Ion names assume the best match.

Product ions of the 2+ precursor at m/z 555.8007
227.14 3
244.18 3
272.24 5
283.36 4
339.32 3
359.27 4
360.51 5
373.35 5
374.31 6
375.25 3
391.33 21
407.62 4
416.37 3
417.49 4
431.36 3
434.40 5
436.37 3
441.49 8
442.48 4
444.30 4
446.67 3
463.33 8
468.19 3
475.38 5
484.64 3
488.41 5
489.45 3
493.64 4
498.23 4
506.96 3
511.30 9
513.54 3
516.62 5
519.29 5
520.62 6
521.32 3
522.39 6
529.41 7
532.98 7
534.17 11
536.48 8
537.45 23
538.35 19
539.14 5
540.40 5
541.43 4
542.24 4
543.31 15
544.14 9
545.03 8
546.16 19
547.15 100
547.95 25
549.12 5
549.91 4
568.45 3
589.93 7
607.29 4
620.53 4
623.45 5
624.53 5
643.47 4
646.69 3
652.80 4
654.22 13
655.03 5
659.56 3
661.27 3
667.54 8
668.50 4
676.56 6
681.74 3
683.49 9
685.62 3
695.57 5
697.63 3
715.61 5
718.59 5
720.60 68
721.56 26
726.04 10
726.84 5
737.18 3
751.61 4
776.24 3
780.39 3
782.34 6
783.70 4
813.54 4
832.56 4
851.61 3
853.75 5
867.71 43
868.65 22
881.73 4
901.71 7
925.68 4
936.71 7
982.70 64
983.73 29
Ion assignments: 522.39 [y4], 623.45 [y5], 720.60 [y6], 867.71 [y7], 982.70 [y8], 391.33 [b3], 488.41 [b4], 676.56 [b6], 936.71 [b8], 373.35 [b3-H2O], 374.31 [b3-NH3], 547.15 [p-H2O 2+], 721.56 [y6 M+1], 868.65 [y7 M+1], 983.73 [y8 M+1]
Proposed peptides:
1) KDFPTSFIR [99%]
Formula: C52H79N13O14
Theoretical neutral mass: 1109.5869 Da
Mass error: -0.1 ppm
Intensity explained: 46%
Cleavages seen: 7 of 8
Neutral mass: 1109.587 Da

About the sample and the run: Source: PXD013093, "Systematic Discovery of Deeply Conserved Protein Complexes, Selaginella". Biological source: Selaginella moellendorffii. Conditions of this sample: run type: fraction series; material: green tissue; extract: native protein extract, size exclusion chromatography; fraction: SEC fraction 12. Enzyme used for proteolysis: trypsin. The measurements were made on Orbitrap Fusion Lumos. The fragment scans are low resolution (about ±0.5 m/z).